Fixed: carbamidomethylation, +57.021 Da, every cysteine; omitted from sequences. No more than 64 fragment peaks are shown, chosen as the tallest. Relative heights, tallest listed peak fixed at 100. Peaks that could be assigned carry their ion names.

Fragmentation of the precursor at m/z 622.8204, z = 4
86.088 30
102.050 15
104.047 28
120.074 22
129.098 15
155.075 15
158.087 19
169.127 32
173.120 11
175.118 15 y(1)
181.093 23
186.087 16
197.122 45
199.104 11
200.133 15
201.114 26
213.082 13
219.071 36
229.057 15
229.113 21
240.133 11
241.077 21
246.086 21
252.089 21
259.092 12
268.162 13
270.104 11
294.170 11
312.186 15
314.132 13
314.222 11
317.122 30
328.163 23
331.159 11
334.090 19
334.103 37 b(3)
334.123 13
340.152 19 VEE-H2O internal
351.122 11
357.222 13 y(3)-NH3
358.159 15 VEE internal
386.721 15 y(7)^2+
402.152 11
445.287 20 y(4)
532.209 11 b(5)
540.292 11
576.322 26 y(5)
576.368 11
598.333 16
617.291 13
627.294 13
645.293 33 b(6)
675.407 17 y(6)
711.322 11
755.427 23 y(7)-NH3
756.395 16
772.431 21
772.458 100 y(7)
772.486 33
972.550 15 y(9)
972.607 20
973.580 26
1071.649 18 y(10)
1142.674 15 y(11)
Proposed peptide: M[Oxidation]ADPTIVEEVMNAVSIPVMAKAR [very strong]
PTMs: oxidation on M1
Calculated mass: 2487.2535 Da
Mass error: -0.4 ppm
Source protein: Pyridoxal 5'-phosphate synthase subunit PdxS (pdxS, P37527)
Position in protein: 61-83
Neutral mass: 2487.252 Da

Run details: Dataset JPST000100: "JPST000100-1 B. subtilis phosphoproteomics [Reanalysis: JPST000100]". This sample is of Bacillus subtilis origin. Recorded for this sample: extract: phosphopeptide enrichment. Digestion: trypsin. Note that the instrument was TripleTOF 5600.